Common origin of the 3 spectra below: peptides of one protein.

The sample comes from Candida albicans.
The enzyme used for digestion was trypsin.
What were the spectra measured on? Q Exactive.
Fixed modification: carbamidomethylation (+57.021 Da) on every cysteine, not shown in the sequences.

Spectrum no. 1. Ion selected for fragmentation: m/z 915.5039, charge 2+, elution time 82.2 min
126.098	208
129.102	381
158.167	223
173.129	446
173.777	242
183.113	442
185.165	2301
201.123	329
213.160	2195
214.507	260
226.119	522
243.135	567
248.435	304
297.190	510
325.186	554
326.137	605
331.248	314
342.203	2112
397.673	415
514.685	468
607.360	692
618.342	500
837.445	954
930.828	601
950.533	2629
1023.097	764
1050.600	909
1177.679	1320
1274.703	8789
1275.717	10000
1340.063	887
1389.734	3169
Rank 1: VIEVDPGAVLTEFSVVR, 99%
Peak identities: 185.165 = a2, 213.160 = b2, 226.119 = int. PGA, 243.135 = int. IE, 325.186 = int. PGAV, 342.203 = b3, 607.360 = y5, 837.445 = y7, 950.533 = y8, 1177.679 = y11, 1274.703 = y12, 1275.717 = y12 iso1, 1389.734 = y13

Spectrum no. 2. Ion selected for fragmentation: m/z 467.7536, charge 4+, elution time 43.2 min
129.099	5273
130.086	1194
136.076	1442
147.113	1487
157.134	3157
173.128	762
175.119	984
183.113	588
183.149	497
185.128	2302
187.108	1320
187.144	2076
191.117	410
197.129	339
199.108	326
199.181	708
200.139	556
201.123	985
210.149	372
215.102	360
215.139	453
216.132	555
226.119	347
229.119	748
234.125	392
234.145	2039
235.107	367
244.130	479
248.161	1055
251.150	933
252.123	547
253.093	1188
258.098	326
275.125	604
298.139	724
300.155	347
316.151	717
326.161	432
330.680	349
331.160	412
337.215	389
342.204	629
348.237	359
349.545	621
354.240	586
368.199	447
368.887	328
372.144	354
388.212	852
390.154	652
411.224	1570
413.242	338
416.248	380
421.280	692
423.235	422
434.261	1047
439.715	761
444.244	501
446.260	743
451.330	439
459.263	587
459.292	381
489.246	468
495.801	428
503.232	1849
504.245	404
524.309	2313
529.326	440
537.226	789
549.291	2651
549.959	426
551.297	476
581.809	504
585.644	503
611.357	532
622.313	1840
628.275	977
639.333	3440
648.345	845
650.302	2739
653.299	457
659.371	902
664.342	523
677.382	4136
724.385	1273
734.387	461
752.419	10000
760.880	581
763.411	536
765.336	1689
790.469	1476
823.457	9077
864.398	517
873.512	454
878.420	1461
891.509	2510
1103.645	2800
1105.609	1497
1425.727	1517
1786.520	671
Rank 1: IHHDFLDVTIKDSISK, 99%
Peak identities: 130.086 = y1-NH3, 147.113 = y1, 216.132 = y2-H2O, 234.145 = y2, 251.150 = b2, 252.123 = b4^2, 298.139 = int. DVT-H2O, 316.151 = int. DVT, 330.680 = y6-NH3^2, 331.160 = int. KDS, 388.212 = b3, 390.154 = int. HHD, 416.248 = y4-H2O, 434.261 = y4, 439.715 = b7^2, 444.244 = int. IKDS, 446.260 = y8^2, 489.246 = b8^2, 495.801 = y9^2, 503.232 = b4, 549.291 = y5, 585.644 = y15^3, 622.313 = a5, 650.302 = b5, 659.371 = y6-H2O, 677.382 = y6, 790.469 = y7, 873.512 = y8-H2O, 878.420 = b7, 891.509 = y8, 1105.609 = y10

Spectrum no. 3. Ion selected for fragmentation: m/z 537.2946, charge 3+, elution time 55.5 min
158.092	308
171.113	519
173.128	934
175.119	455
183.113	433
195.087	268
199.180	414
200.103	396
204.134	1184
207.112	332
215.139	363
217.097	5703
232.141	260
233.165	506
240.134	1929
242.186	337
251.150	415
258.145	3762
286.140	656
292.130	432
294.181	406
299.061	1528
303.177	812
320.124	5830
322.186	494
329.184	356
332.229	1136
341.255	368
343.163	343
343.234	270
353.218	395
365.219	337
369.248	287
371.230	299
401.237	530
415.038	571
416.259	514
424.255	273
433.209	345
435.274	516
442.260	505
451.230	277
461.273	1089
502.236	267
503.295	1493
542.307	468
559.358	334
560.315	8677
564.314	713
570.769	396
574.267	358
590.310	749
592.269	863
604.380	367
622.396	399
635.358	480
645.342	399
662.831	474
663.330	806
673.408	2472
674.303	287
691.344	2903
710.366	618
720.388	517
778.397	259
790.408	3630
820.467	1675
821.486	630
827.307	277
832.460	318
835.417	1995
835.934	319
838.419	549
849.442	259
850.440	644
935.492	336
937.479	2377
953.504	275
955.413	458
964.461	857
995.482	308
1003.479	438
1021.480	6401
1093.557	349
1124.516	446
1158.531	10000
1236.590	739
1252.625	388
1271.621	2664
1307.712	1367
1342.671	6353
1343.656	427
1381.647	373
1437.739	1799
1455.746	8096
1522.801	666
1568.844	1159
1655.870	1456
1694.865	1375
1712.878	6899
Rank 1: KNYADVVFIGSIAGR, 99%
Peak identities: 158.092 = y1-NH3, 175.119 = y1, 232.141 = y2, 240.134 = int. IGS-H2O, 258.145 = int. IGS, 286.140 = int. ADV, 303.177 = y3, 329.184 = int. GSIA, 371.230 = int. IGSI, 416.259 = y4, 503.295 = y5, 542.307 = y6-H2O, 560.315 = y6, 574.267 = b5-H2O, 592.269 = b5, 645.342 = b12-H2O^2, 673.408 = y7, 674.303 = b6-NH3, 691.344 = b6, 790.408 = b7, 820.467 = y8, 937.479 = b8, 1307.712 = b12

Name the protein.
Oxidoreductase (CAALFM_C401510WA, Q5AML3).

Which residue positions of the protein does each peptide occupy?
IHHDFLDVTIKDSISK (69-84), KNYADVVFIGSIAGR (144-158), VIEVDPGAVLTEFSVVR (192-208).

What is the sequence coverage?
48 of the 268 residues, or 18%.